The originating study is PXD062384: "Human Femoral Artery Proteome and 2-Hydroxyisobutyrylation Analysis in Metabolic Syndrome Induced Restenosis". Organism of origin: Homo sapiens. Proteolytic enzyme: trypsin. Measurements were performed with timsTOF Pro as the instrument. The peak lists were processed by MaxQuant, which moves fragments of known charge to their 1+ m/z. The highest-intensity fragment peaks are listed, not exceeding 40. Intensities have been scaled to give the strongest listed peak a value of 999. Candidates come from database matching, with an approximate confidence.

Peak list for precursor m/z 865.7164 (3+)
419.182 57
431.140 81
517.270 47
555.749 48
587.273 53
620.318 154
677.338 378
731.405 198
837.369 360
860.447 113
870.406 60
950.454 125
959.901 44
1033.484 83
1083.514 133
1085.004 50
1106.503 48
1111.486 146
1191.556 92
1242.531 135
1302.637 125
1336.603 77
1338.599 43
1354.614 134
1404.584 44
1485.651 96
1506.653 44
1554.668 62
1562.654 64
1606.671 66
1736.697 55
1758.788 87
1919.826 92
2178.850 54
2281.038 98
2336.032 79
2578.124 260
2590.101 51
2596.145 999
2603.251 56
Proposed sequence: QM(+15.99)EC(+57.02)KNLIGTYMC(+57.02)IC(+57.02)GPGYQR
Confidence in the match: 90%
Mods: oxidation on M2, carbamidomethylation on C4, carbamidomethylation on C13 and carbamidomethylation on C15 | Formula: C107H171N31O34S5 | Monoisotopic mass: 2594.1208 Da | Precursor mass error: +2.5 ppm | Share of listed intensity explained: 38% | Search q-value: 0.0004 | Protein: Fibrillin-1 (FBN1, P35555) | Protein's organism: Homo sapiens | Precursor neutral mass: 2594.127 Da
Annotated peaks: y5 = 620.32; y6 = 677.34; y7 = 837.37; y7^2+ = 419.18; y8 = 950.45; y9^2+ = 555.75; y11 = 1404.58; y13 = 1562.65; b8 = 1033.48; b10 = 1191.56; b11 = 1354.61; b12 = 1485.65; b14 = 1758.79; b15^2+ = 959.90; b10-18^2+ = 587.27; b11-18 = 1336.60